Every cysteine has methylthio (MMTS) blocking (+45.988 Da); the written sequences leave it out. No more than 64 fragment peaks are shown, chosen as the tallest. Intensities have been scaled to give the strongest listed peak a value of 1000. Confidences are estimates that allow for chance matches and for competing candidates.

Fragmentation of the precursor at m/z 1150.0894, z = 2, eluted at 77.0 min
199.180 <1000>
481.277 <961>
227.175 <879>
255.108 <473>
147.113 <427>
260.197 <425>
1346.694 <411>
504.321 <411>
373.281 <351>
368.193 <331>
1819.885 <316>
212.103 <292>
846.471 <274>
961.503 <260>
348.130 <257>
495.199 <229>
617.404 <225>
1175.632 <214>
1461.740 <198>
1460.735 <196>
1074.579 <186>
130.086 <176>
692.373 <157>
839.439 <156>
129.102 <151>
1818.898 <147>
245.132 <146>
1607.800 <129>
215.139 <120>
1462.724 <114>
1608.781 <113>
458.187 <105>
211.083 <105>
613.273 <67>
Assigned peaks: 147.113: y1 +K; 260.197: y2 +I; 373.281: y3 +L; 504.321: y4 +M; 617.404: y5 +I; 846.471: y7 +ND; 961.503: y8 +D; 1074.579: y9 +L; 1175.632: y10 +T; 1346.694: y12 +GN; 1460.735: y13 +N; 1607.800: y14 +F; 1818.898: y16 +PN; 227.175: b2 +II; 481.277: b4 +TH(ox); 692.373: b6 +PN; 839.439: b7 +F; 129.102: y1-H2O; 130.086: y1-NH3; 199.180: a2; 212.103: int. PN; 215.139: int. IT; 245.132: int. IM; 255.108: int. TH(ox); 368.193: int. ITH(ox); 458.187: int. LDND; 1461.740: y13 isotope
Suggested sequence: IITH(ox)PNFNGNTLDNDIMLIK
Confidence: 75%

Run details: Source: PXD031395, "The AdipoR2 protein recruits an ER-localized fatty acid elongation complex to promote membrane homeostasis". The study covers Caenorhabditis elegans and Homo sapiens. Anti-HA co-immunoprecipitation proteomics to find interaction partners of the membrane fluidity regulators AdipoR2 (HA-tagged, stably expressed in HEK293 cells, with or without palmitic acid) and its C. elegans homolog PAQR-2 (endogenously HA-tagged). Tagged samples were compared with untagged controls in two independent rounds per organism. Conditions of this sample: material: whole worms; genotype: HA::PAQR-2 (endogenous tag); extract: anti-HA immunoprecipitate; method: Q Exactive HF, HCD. The proteins underwent trypsin digestion. Fragmentation: HCD.